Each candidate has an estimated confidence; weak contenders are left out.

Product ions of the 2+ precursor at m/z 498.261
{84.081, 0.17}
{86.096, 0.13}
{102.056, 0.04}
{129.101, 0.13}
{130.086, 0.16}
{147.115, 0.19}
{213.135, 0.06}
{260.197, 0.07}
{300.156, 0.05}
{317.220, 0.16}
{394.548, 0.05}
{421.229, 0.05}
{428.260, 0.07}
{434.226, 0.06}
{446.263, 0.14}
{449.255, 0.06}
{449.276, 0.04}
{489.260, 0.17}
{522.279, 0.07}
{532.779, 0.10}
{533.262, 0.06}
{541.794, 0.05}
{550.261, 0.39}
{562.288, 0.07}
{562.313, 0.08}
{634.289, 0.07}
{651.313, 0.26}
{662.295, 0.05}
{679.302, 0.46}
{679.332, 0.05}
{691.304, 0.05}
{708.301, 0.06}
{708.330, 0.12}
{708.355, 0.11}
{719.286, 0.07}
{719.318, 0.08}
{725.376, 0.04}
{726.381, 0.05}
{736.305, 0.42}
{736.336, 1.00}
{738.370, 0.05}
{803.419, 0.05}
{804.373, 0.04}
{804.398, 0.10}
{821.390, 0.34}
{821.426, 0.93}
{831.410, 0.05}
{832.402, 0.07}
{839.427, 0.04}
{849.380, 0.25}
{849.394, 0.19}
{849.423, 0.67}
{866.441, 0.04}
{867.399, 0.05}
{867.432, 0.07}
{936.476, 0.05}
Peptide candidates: {"RTYEEGLK": "very high"}
Modified residues: none
Intensity explained: 58%
Cleavages seen: 7 of 7
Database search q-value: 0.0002
Organism: Homo sapiens
Measured neutral mass: 994.507 Da
Stretches of unproven order: none
Assigned peaks: 84.081 (imm. K-NH3), 86.096 (imm. L/I), 102.056 (imm. E), 130.086 (y1-NH3), 147.115 (y1), 260.197 (y2), 300.156 (internal EGL), 317.220 (y3), 421.229 (b3), 428.260 (y4-H2O), 446.263 (y4), 489.260 (p-H2O++), 550.261 (b4), 651.313 (a5), 662.295 (b5-NH3), 679.302 (b5), 708.330 (a6), 719.286 (b6-NH3), 736.336 (b6), 738.370 (y6), 821.390 (y7-H2O), 831.410 (b7-H2O), 832.402 (b7-NH3), 839.427 (y7), 849.423 (b7)

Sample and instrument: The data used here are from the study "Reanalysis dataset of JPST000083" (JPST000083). The sample is from Homo sapiens. Conditions of this sample: strain: 414C2 induced pluripotent stem cell line; material: cells. Peptides were produced with trypsin as the protease. Acquisition instrument: TripleTOF 5600.